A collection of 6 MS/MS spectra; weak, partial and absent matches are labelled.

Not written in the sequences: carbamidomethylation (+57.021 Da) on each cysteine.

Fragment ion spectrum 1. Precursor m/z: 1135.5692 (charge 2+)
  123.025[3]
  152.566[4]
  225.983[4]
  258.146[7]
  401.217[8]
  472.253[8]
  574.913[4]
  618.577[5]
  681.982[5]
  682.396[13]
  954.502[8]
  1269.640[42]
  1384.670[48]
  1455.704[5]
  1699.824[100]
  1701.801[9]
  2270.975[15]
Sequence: SIGLAEPFAN(+0.98)SEVSGQPLAPER (90%)
PTMs: deamidation on N10 | Molecular formula: C99H156N26O35 | Bonds covered: 9 of 21 | Stretches of unproven order: S1-G3, L4-E6, P7-F8, S11-V13, S14-Q16, P17-L18, P20-R22
Peak identities:
  123.025[3] = unknown
  152.566[4] = unknown
  225.983[4] = unknown
  258.146[7] = b3
  401.217[8] = y3
  472.253[8] = y4
  574.913[4] = unknown
  618.577[5] = unknown
  681.982[5] = unknown
  682.396[13] = y6
  954.502[8] = y9
  1269.640[42] = y12
  1384.670[48] = y13
  1455.704[5] = y14
  1699.824[100] = y16
  1701.801[9] = unknown
  2270.975[15] = unknown

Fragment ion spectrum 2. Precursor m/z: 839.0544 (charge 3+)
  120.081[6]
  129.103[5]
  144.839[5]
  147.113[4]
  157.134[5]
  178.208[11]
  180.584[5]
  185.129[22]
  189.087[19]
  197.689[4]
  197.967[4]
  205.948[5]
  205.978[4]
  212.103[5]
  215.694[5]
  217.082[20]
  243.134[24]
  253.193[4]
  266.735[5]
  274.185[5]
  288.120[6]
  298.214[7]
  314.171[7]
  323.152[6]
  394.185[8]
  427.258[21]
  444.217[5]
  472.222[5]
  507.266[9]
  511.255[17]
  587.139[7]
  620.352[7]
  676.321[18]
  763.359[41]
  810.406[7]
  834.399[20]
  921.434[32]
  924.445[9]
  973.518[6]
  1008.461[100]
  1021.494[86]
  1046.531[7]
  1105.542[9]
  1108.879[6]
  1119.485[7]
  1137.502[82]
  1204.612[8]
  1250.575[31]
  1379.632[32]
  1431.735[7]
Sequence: SEATDLDSKEN(+0.98)GFVPNSSFNEVK (85%); alternatively something unlisted (15%)
PTMs: deamidation on N11 | Molecular formula: C107H163N27O43 | Bonds covered: 6 of 22 | Stretches of unproven order: S1-E2, T4-V14, S17-V22
Peak identities:
  120.081[6] = immonium F
  129.103[5] = y1-H2O
  144.839[5] = unknown
  147.113[4] = y1
  157.134[5] = unknown
  178.208[11] = unknown
  180.584[5] = unknown
  185.129[22] = unknown
  189.087[19] = a2
  197.689[4] = unknown
  197.967[4] = unknown
  205.948[5] = unknown
  205.978[4] = unknown
  212.103[5] = unknown
  215.694[5] = unknown
  217.082[20] = b2
  243.134[24] = unknown
  253.193[4] = unknown
  266.735[5] = unknown
  274.185[5] = unknown
  288.120[6] = b3
  298.214[7] = unknown
  314.171[7] = unknown
  323.152[6] = unknown
  394.185[8] = unknown
  427.258[21] = unknown
  444.217[5] = unknown
  472.222[5] = unknown
  507.266[9] = unknown
  511.255[17] = y9 2+
  587.139[7] = unknown
  620.352[7] = unknown
  676.321[18] = unknown
  763.359[41] = unknown
  810.406[7] = y7
  834.399[20] = unknown
  921.434[32] = unknown
  924.445[9] = y8
  973.518[6] = unknown
  1008.461[100] = unknown
  1021.494[86] = y9
  1046.531[7] = unknown
  1105.542[9] = unknown
  1108.879[6] = unknown
  1119.485[7] = unknown
  1137.502[82] = unknown
  1204.612[8] = unknown
  1250.575[31] = unknown
  1379.632[32] = unknown
  1431.735[7] = unknown

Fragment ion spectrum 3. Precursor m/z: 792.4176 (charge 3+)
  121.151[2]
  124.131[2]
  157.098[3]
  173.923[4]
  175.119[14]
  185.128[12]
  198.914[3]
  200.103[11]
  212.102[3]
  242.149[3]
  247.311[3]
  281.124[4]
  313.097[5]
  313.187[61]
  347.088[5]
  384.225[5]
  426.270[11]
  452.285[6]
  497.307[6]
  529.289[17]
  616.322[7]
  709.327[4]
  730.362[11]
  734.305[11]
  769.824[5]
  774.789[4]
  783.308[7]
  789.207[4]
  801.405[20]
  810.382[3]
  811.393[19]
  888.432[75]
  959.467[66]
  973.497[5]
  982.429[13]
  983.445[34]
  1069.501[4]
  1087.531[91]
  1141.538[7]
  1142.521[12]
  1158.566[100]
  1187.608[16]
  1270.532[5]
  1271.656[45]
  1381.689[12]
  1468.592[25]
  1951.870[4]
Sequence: AIQIAQSPANSVSTM(+15.99)VCRIRR isolated at M+1 (70%); alternatively something unlisted (30%)
Peak identities:
  121.151[2] = unknown
  124.131[2] = unknown
  157.098[3] = unknown
  173.923[4] = unknown
  175.119[14] = y1
  185.128[12] = b2
  198.914[3] = unknown
  200.103[11] = unknown
  212.102[3] = unknown
  242.149[3] = unknown
  247.311[3] = unknown
  281.124[4] = unknown
  313.097[5] = unknown
  313.187[61] = b3
  347.088[5] = unknown
  384.225[5] = unknown
  426.270[11] = b4
  452.285[6] = unknown
  497.307[6] = b5
  529.289[17] = unknown
  616.322[7] = unknown
  709.327[4] = unknown
  730.362[11] = unknown
  734.305[11] = unknown
  769.824[5] = unknown
  774.789[4] = unknown
  783.308[7] = unknown
  789.207[4] = unknown
  801.405[20] = unknown
  810.382[3] = unknown
  811.393[19] = unknown
  888.432[75] = unknown
  959.467[66] = unknown
  973.497[5] = unknown
  982.429[13] = unknown
  983.445[34] = unknown
  1069.501[4] = unknown
  1087.531[91] = unknown
  1141.538[7] = unknown
  1142.521[12] = unknown
  1158.566[100] = unknown
  1187.608[16] = unknown
  1270.532[5] = unknown
  1271.656[45] = unknown
  1381.689[12] = unknown
  1468.592[25] = unknown
  1951.870[4] = unknown

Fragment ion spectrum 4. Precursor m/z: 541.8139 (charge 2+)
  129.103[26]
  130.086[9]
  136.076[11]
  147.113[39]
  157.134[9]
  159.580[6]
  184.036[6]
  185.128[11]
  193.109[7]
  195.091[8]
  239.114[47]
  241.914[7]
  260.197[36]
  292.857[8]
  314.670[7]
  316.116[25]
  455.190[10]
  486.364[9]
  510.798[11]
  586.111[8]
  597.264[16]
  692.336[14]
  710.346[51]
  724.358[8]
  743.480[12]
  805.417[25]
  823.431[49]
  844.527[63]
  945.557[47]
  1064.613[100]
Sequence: HTTN(+0.98)AALILK (95%)
PTMs: deamidation on N4 | Molecular formula: C48H83N13O15 | Bonds covered: 7 of 9 | Stretches of unproven order: T3-N4
Peak identities:
  129.103[26] = y1-H2O
  130.086[9] = y1-NH3
  136.076[11] = unknown
  147.113[39] = y1
  157.134[9] = int AL-CO
  159.580[6] = unknown
  184.036[6] = unknown
  185.128[11] = int AL
  193.109[7] = unknown
  195.091[8] = unknown
  239.114[47] = b2
  241.914[7] = unknown
  260.197[36] = y2
  292.857[8] = unknown
  314.670[7] = unknown
  316.116[25] = unknown
  455.190[10] = b4
  486.364[9] = y4
  510.798[11] = unknown
  586.111[8] = unknown
  597.264[16] = b6
  692.336[14] = b7-H2O
  710.346[51] = b7
  724.358[8] = unknown
  743.480[12] = unknown
  805.417[25] = b8-H2O
  823.431[49] = b8
  844.527[63] = unknown
  945.557[47] = y9
  1064.613[100] = unknown

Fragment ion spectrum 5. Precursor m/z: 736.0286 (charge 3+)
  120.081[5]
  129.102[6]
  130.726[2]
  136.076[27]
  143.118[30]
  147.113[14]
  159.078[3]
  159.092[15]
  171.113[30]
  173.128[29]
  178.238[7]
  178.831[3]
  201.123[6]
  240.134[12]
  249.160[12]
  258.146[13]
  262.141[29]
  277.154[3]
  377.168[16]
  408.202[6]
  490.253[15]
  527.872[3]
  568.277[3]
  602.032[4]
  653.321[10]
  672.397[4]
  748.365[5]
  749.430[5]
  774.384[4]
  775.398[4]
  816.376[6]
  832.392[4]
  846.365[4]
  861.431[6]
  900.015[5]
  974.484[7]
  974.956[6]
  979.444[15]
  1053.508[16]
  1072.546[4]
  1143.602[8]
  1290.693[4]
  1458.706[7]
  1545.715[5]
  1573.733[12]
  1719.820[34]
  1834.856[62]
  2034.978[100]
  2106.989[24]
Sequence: VASLDGDADRIIYYYLDDK isolated at M+1 (99%)
PTMs: none | Molecular formula: C99H149N23O34 | Bonds covered: 13 of 18 | Stretches of unproven order: G6-D7, A8-I12
Peak identities:
  120.081[5] = unknown
  129.102[6] = y1-H2O
  130.726[2] = unknown
  136.076[27] = immonium Y
  143.118[30] = a2
  147.113[14] = y1
  159.078[3] = int AS
  159.092[15] = unknown
  171.113[30] = b2
  173.128[29] = int SL-CO
  178.238[7] = unknown
  178.831[3] = unknown
  201.123[6] = int SL
  240.134[12] = b3-H2O
  249.160[12] = int IY-CO
  258.146[13] = b3
  262.141[29] = y2
  277.154[3] = int IY
  377.168[16] = y3
  408.202[6] = unknown
  490.253[15] = y4
  527.872[3] = unknown
  568.277[3] = unknown
  602.032[4] = unknown
  653.321[10] = y5
  672.397[4] = unknown
  748.365[5] = unknown
  749.430[5] = unknown
  774.384[4] = y12 2+
  775.398[4] = unknown
  816.376[6] = y6
  832.392[4] = unknown
  846.365[4] = unknown
  861.431[6] = unknown
  900.015[5] = unknown
  974.484[7] = y16 2+
  974.956[6] = unknown
  979.444[15] = y7
  1053.508[16] = y18 2+
  1072.546[4] = unknown
  1143.602[8] = unknown
  1290.693[4] = unknown
  1458.706[7] = unknown
  1545.715[5] = unknown
  1573.733[12] = unknown
  1719.820[34] = y14
  1834.856[62] = y15
  2034.978[100] = y17
  2106.989[24] = unknown

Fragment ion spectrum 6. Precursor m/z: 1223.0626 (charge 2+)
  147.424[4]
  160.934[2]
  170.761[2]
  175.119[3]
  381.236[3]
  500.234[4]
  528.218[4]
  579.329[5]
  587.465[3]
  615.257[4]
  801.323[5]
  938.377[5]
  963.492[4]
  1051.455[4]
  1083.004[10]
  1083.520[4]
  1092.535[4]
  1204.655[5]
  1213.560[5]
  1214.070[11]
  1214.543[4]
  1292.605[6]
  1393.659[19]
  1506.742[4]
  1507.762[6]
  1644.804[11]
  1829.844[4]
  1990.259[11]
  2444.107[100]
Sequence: FDQHSGEHLTAEESPAEYLQR isolated at M+1 (99%)
PTMs: none | Molecular formula: C105H154N30O38 | Bonds covered: 10 of 20 | Stretches of unproven order: F1-H4, G6-E7, A11-E12, S14-E17, Y18-Q20
Peak identities:
  147.424[4] = unknown
  160.934[2] = unknown
  170.761[2] = unknown
  175.119[3] = y1
  381.236[3] = unknown
  500.234[4] = unknown
  528.218[4] = b4
  579.329[5] = y4
  587.465[3] = unknown
  615.257[4] = b5
  801.323[5] = b7
  938.377[5] = b8
  963.492[4] = y8
  1051.455[4] = b9
  1083.004[10] = y19-NH3 2+
  1083.520[4] = unknown
  1092.535[4] = y9
  1204.655[5] = unknown
  1213.560[5] = prec-H2O 2+
  1214.070[11] = prec-H2O 2+ iso1
  1214.543[4] = unknown
  1292.605[6] = y11
  1393.659[19] = y12
  1506.742[4] = y13
  1507.762[6] = unknown
  1644.804[11] = unknown
  1829.844[4] = y16
  1990.259[11] = unknown
  2444.107[100] = prec

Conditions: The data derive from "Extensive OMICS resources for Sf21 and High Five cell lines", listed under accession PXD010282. Organisms in this study: Spodoptera frugiperda and Trichoplusia ni. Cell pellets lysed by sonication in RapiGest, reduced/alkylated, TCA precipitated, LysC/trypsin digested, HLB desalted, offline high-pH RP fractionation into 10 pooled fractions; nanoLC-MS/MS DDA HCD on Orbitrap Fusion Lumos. Proteins were subjected to digestion with trypsin. These are deconvoluted peaks, so an ion of higher charge, the precursor included, can appear at its 1+ m/z.